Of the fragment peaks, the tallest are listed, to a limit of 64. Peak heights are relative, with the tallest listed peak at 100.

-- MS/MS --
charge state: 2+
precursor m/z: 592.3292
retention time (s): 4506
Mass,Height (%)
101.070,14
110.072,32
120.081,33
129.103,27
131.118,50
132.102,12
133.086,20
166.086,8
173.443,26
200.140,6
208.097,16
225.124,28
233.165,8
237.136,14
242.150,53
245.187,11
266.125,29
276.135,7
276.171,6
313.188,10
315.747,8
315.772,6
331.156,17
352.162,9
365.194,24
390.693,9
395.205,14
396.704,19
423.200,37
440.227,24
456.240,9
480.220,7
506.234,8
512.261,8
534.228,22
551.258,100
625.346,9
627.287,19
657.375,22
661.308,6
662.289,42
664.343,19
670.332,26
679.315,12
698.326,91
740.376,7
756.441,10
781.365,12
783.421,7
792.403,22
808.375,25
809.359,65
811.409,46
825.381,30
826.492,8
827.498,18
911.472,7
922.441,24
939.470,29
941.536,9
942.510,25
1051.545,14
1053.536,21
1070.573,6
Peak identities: y_1 +L at 132.102, y_2 +L at 245.187, y_5 +HQF at 657.375, y_6 +V at 756.441, y_8 +AD at 942.510, y_9 +Q at 1070.573, b_2 +IQ at 242.150, b_3 +A at 313.188, b_6 +DVH at 664.343, b_7 +Q at 792.403, b_7²⁺ at 396.704, b_8 +F at 939.470, y_9-NH3 at 1053.536, b_2-NH3 at 225.124, b_8-NH3 at 922.441, a_8 at 911.472, internal DVH at 352.162, internal VHQ at 365.194, internal ADVH at 423.200, internal DVHQ at 480.220, internal VHQF at 512.261, Q immonium at 101.070, H immonium at 110.072, F immonium at 120.081
Peptide call: IQADVHQFLL [confident, 99%]
Formula: C55H86N14O15
Theoretical neutral mass: 1182.6397 Da
Precursor mass error: +3.5 ppm
Bonds covered: 9 of 9
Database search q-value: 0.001
Taxon: Homo sapiens

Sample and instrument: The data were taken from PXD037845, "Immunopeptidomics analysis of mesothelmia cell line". Sample species: Homo sapiens. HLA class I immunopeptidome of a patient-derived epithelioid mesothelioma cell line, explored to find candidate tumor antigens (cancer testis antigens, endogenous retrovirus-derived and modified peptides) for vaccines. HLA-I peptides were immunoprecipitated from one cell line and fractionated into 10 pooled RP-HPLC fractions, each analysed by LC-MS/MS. These are peptides measured without any protease digest. Instrument for these spectra: Orbitrap Fusion.